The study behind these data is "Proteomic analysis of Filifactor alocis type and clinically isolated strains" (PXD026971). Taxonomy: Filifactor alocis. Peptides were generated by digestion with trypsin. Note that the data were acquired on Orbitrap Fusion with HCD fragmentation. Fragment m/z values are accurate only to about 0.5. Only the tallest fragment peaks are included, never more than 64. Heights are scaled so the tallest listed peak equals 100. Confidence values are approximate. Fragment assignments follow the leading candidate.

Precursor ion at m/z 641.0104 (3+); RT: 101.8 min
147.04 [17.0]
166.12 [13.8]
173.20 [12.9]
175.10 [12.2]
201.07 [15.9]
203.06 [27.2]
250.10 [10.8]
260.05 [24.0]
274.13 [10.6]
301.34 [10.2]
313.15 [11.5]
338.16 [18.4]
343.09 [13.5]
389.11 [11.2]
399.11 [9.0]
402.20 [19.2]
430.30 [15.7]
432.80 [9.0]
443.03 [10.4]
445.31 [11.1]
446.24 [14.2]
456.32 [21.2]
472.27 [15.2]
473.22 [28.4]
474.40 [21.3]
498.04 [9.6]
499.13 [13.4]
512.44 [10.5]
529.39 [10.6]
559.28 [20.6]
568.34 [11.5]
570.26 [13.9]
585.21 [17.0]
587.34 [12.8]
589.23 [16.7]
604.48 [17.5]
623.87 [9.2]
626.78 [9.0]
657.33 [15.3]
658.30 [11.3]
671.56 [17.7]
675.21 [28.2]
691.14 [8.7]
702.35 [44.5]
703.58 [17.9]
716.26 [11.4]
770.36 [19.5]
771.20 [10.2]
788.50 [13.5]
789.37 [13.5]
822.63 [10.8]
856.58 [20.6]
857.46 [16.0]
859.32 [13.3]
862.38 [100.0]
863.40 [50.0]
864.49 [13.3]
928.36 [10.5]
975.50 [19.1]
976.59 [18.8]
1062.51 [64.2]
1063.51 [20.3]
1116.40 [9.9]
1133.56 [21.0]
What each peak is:
y7: 862.38
y9: 1062.51
y7 13C: 863.40
y6: 702.35
b5: 473.22
b7: 675.21
b2: 203.06
y2: 260.05
y10: 1133.56
y9 13C: 1063.51
b8-H2O: 770.36
b4: 402.20
y8: 975.50
y1: 147.04
y5: 589.23
b9 2+: 430.30
b9: 859.32
a2: 175.10
b10-H2O: 928.36
b8-H2O 13C: 771.20
y11 2+: 623.87
Putative IDs:
- TTQAAMALASLC[+57.0215]LDTLLK, very high
Elemental formula: C82H145N21O27S2
Monoisotopic mass: 1920.0060 Da
Matched intensity: 49%
Cleavages seen: 12 of 17
Protein match: Glycerol dehydrogenase (HMPREF0389_00676, D6GPQ3)
Location: 196-213
Protein's organism: Filifactor alocis
Measured neutral mass: 1920.009 Da
Residues the ladder does not order: Q3-A4, M6-A7, D14-L16